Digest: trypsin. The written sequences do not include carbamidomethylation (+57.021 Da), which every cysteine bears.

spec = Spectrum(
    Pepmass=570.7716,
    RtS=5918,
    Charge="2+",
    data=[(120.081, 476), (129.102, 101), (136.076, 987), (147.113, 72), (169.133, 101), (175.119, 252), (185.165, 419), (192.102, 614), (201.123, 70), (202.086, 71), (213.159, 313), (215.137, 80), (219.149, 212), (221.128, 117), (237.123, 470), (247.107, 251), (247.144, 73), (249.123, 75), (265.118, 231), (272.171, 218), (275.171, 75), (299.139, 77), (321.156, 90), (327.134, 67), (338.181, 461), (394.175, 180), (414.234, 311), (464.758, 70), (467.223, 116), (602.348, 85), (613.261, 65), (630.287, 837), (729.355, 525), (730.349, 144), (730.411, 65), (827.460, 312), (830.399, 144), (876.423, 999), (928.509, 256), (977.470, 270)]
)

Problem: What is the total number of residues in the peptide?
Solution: Number of residues: 8.

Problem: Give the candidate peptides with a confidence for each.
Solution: YTFVYEYR
Confidence: 0.99
Runners-up: none

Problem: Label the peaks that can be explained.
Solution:
mz,ion
876.423,y6
136.076,imm. Y
630.287,y4
729.355,y5
120.081,imm. F
237.123,a2
338.181,y2
977.470,y7
175.119,y1
247.107,b2-H2O
265.118,b2
219.149,FV-CO internal
394.175,b3-H2O
221.128,TF-CO internal
467.223,y3
321.156,y2-NH3
249.123,TF internal
247.144,FV internal
613.261,y4-NH3

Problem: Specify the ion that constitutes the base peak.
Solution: Ion y6 is the peak at m/z 876.423: the last 6 residues (FVYEYR), charge 1+.

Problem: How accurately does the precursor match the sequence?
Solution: The calculated m/z is 570.7717, so the error is -0.1 ppm.

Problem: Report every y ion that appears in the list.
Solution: y1, y2, y3, y4, y5, y6 and y7.